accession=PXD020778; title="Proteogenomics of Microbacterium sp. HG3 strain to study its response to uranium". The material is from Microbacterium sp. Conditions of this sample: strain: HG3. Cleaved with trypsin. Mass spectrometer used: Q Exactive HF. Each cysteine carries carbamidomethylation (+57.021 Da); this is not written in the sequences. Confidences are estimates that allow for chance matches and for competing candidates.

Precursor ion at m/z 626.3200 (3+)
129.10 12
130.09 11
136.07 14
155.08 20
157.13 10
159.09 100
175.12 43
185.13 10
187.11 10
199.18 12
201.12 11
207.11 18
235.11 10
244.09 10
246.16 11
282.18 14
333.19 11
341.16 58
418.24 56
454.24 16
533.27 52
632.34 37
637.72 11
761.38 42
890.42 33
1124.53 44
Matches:
* VSIPGWISFEQ[Deamidated]VDTAAR (99%)
PTMs: deamidation on Q11; Chemical formula: C85H129N21O27; Bonds covered: 9 of 16; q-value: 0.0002; Protein match: HU family DNA-binding protein (NMQ05_17290, A0ACD4B633); Location: 47-63; Observed mass: 1875.938 Da
Marked peaks: int. PG 155.08, imm. W 159.09, y1 175.12, b2 187.11, int. SI 201.12, int. SF-CO 207.11, int. SF 235.11, y2 246.16, b3-H2O 282.18, int. PGW 341.16, y4 418.24, int. IPGW 454.24, y5 533.27, y6 632.34, y7 761.38, y8 890.42, y10 1124.53